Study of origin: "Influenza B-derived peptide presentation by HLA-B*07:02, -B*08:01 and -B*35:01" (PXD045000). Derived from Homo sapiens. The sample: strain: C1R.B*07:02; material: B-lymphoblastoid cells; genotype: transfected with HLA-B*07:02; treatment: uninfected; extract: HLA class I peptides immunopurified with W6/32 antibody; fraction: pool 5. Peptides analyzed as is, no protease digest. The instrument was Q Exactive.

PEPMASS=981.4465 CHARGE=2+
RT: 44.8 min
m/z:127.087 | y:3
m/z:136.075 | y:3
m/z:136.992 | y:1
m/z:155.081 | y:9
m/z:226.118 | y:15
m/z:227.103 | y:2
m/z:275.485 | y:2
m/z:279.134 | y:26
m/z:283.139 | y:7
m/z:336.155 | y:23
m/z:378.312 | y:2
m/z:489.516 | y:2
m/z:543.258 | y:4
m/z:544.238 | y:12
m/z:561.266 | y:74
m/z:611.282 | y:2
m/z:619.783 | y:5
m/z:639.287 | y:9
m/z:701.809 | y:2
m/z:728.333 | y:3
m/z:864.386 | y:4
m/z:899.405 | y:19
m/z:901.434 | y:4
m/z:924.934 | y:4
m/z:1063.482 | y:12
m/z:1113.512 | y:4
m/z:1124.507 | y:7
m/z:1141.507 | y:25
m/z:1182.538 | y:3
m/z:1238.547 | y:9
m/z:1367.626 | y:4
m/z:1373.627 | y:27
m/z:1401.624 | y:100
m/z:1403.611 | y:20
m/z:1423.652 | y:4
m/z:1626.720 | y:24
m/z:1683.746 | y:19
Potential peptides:
1) YPHGPSPYPQGGYPQGPY (confidence 0.90)
Mods: none
Formula: C93H120N22O26
Theoretical neutral mass: 1960.8744 Da
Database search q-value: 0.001
From protein: Protein lifeguard 1 (GRINA, Q7Z429)
Taxon: Homo sapiens
Neutral mass: 1960.878 Da
Annotated peaks: internal-GP-CO = 127.087, Y immonium = 136.075, internal-GP = 155.081, internal-PQ = 226.118, y_2 = 279.134, internal-PQG = 283.139, y_3 = 336.155, internal-PYPQG = 543.258, y_5-NH3 = 544.238, y_5 = 561.266, b_12^2+ = 619.783, b_6 = 639.287, b_8 = 899.405, y_10 = 1063.482, b_10 = 1124.507, b_12 = 1238.547, a_13 = 1373.627, b_13 = 1401.624, b_15 = 1626.720, b_16 = 1683.746